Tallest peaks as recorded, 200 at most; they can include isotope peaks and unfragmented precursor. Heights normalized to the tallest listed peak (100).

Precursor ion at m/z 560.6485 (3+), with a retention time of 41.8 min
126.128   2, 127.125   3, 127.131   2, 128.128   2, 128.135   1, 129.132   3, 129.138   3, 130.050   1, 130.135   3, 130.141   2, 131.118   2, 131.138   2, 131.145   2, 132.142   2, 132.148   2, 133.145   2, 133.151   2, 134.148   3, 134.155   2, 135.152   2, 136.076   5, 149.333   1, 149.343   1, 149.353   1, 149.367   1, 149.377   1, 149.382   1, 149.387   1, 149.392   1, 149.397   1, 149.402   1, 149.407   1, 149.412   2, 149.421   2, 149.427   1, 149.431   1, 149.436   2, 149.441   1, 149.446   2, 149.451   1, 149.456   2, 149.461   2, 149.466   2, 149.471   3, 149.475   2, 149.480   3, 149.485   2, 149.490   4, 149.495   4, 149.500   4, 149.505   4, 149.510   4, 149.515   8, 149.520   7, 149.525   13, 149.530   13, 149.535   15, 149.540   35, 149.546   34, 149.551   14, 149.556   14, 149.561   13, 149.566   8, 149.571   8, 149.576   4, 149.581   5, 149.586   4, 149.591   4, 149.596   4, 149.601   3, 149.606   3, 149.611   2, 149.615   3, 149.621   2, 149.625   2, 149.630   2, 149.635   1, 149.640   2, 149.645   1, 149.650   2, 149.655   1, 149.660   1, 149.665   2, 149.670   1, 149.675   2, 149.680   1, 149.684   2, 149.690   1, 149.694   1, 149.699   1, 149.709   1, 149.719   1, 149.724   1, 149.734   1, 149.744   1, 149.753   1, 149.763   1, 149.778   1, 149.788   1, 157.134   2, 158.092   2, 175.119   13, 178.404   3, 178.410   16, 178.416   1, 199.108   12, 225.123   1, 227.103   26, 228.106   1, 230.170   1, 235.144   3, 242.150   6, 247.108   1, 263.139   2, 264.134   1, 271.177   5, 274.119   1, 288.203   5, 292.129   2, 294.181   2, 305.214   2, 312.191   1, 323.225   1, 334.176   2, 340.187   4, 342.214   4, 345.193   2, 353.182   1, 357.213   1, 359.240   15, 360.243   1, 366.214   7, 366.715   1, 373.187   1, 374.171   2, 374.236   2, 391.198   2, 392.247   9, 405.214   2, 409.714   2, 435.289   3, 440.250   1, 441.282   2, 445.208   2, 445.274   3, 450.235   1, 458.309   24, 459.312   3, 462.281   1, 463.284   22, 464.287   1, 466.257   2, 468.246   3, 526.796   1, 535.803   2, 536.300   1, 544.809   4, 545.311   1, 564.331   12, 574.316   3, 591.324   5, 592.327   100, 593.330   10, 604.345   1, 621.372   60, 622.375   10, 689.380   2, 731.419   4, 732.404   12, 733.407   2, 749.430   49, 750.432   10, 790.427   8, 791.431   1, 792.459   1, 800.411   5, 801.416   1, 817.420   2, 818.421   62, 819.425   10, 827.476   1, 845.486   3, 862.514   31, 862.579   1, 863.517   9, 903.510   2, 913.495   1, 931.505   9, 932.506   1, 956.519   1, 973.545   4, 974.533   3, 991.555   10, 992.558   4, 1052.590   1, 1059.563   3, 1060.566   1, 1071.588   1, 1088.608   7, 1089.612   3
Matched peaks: y1 (175.12), y2 (288.20), y3 (359.24), y4 (458.31), y5 (621.37), y6 (749.43), y7 (862.51), y8 (991.56), y9 (1088.61), y9²⁺ (544.81), b1 (392.25), b2 (463.28), b3 (592.33), b4 (689.38), b5 (818.42), b6 (931.51), b7 (1059.56), y1-NH3 (158.09), y2-NH3 (271.18), y3-NH3 (342.21), y4-NH3 (441.28), y5-NH3 (604.35), y6-NH3 (732.40), y7-NH3 (845.49), y8-H2O (973.55), y8-NH3 (974.53), y9-NH3 (1071.59), y9-H2O²⁺ (535.80), b2-H2O (445.27), b3-H2O (574.32), b5-H2O (800.41), b6-H2O (913.50), a2 (435.29), a3 (564.33), a5 (790.43), a6 (903.51), EP-CO internal (199.11), EP internal (227.10), YV-CO internal (235.14), LQ internal (242.15), YV internal (263.14), QY-CO internal (264.13), QY internal (292.13), YVA internal (334.18), PEL internal (340.19), QYV internal (391.20), LQY internal (405.21), PELQ internal (468.25), Imm-Y (136.08), whole tag (305.21), reporter (126.13), reporter (127.13), reporter (127.13), reporter (128.13), reporter (128.14), reporter (129.13), reporter (129.14), reporter (130.14), reporter (130.14), reporter (131.14), reporter (131.15), reporter (132.14), reporter (132.15), reporter (133.15), reporter (133.15), reporter (134.15), reporter (134.16), reporter (135.15), EP internal M+1 (228.11), y3 M+1 (360.24), y4 M+1 (459.31), b2 M+1 (464.29), y9²⁺ M+1 (545.31), b3 M+1 (593.33), y5 M+1 (622.38), y6-NH3 M+1 (733.41), y6 M+1 (750.43), a5 M+1 (791.43), b5-H2O M+1 (801.42), b5 M+1 (819.43), y7 M+1 (863.52), b6 M+1 (932.51), y8 M+1 (992.56), b7 M+1 (1060.57), y9 M+1 (1089.61)
Potential peptides:
* (+304.21)-SAEPELQYVALR 99%
Mods: a TMTpro tag on the N-terminus
Calculated monoisotopic mass: 1678.9215 Da
Precursor mass error: +1.3 ppm
Share of listed intensity explained: 64%
Cleavages seen: 11 of 11
Protein match: AP-1 complex subunit beta-1 (AP1B1, Q10567)
Protein positions: 293-304
Taxon: Homo sapiens
Termini: one end was not made by the enzyme
Residues the ladder does not order: none

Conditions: The origin of the sample is Homo sapiens. Peptides were generated by digestion with trypsin. Instrument: Orbitrap Fusion Lumos (fragmentation by HCD).